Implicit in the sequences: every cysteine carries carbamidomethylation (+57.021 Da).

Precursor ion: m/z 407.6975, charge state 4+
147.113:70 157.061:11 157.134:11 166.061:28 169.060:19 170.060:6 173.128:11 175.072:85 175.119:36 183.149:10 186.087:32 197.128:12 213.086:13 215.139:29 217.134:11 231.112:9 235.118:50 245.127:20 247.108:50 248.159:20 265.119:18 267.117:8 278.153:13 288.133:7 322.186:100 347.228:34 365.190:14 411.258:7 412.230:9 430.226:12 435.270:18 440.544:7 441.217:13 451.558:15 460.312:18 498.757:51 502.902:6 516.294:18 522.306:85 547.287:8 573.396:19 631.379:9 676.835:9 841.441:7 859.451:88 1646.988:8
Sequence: DSGQFPHPLAHYMK (highly likely)
Mods: none
Chemical formula: C74H106N20O20S
Theoretical neutral mass: 1626.7613 Da
Precursor error: -0.2 ppm
Share of listed intensity explained: 42%
Cleavages seen: 6 of 13
Protein: FACT complex subunit spt-16 (spt-16, Q9N5R9)
Location: 582-595
Species: Caenorhabditis elegans
Marked peaks: 147.113 y1, 278.153 y2, 441.217 y3, 859.451 y7, 430.226 y7^2+, 498.757 y8^2+, 547.287 y9^2+, 365.190 y9^3+, 175.072 a2, 322.186 internal LAH, 516.294 internal PHPLA

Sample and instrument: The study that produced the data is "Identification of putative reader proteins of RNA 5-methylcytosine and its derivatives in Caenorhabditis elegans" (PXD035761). Sample source (organism): Caenorhabditis elegans. Conditions of this sample: material: whole worm lysate, RNA bait pulldown; time: gravid adult; medium: NGM plates with E. coli HB101. Proteins were subjected to digestion with trypsin. The instrument used was Q Exactive. Where isotope peaks gave a fragment's charge, it was converted to its singly charged m/z.